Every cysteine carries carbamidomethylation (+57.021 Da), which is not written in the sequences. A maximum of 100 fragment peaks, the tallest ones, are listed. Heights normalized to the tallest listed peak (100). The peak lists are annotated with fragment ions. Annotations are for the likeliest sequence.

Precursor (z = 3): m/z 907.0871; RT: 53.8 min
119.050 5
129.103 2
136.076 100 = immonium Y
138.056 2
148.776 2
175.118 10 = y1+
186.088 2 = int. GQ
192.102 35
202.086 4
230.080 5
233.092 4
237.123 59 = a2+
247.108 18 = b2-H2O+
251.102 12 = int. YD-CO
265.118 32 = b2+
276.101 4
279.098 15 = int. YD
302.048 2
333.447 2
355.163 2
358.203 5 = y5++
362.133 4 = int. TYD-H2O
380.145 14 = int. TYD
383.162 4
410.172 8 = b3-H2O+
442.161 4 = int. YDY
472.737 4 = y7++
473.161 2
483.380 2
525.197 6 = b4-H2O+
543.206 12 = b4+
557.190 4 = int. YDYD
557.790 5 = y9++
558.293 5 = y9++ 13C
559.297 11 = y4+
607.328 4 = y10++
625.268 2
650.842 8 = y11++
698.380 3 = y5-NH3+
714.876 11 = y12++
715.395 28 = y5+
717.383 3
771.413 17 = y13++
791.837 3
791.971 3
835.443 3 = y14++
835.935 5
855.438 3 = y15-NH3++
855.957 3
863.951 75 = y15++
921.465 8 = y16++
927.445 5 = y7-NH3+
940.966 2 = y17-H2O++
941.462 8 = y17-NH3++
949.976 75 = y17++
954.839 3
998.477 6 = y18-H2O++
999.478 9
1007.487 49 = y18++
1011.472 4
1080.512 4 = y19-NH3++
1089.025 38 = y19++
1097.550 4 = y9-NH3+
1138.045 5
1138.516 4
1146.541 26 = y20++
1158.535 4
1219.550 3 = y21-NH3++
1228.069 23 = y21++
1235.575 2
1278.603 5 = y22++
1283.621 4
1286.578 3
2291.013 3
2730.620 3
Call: YTYDYDGDGQLQSVAVNDRPTWR - confident, 99%
Precursor error: +3.1 ppm
Share of listed intensity explained: 84%
Bonds covered: 18 of 22
Order not shown by the fragments: A15-V16, N17-D18, P20-W22

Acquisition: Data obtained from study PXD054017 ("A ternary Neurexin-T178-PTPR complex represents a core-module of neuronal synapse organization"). Organisms in this study: Mus musculus and Rattus norvegicus. Protease used: trypsin.